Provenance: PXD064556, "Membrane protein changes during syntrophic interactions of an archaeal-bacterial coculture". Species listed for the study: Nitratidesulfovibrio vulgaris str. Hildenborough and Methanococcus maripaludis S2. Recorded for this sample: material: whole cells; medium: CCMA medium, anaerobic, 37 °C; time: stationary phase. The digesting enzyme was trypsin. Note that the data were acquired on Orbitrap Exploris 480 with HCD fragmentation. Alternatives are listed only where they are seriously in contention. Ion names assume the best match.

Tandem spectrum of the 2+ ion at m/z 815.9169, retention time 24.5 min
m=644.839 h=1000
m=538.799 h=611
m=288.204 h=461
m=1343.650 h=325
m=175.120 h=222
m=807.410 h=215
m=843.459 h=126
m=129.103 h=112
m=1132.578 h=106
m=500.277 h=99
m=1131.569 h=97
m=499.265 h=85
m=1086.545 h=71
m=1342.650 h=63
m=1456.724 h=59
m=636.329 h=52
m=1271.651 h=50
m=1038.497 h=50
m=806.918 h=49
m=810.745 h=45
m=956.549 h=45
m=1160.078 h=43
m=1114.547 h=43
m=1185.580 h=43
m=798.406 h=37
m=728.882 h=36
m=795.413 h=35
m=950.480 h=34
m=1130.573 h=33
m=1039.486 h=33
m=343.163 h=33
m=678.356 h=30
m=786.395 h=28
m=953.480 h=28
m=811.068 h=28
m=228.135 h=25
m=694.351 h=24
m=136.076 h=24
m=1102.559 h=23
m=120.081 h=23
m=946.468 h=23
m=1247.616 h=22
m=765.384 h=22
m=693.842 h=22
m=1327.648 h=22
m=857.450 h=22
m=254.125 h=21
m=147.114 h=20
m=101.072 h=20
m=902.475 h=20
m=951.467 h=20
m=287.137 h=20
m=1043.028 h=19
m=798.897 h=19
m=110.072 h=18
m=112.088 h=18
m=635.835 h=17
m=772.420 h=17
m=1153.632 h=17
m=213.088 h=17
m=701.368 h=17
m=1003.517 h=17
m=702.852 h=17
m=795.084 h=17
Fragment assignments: y1 +R 175.120 | y5 678.356 | y6 +E 807.410 | y8²⁺ +LR 538.799 | y10²⁺ +PD 644.839 | b2 +LN 228.135 | b3 +D 343.163 | b8 953.480 | b11 +NFI 1327.648 | b12 +E 1456.724 | y2-NH3 287.137 | y7-NH3 946.468 | y10-NH3 1271.651 | y10-H2O²⁺ 635.835 | y10-NH3²⁺ 636.329 | y11-NH3²⁺ 693.842 | parent-H2O²⁺ 806.918 | int(DP) 213.088 | R-NH3 immonium 112.088 | F immonium 120.081
Assignment: LNDPDLRENFIER
Est. probability: 0.99
Other possibilities: nothing close
Modifications: none
Calculated mass: 1629.8111 Da
Precursor error: +5.0 ppm
Intensity explained: 51%
Backbone bonds with an ion: 7 of 12
Source protein: DUF1722 domain-containing protein (DVU_2976, Q726Y0)
Organism: Nitratidesulfovibrio vulgaris
Neutral mass: 1629.819 Da
Residues the ladder does not order: L1-N2, P4-D5, L6-R7, N9-I11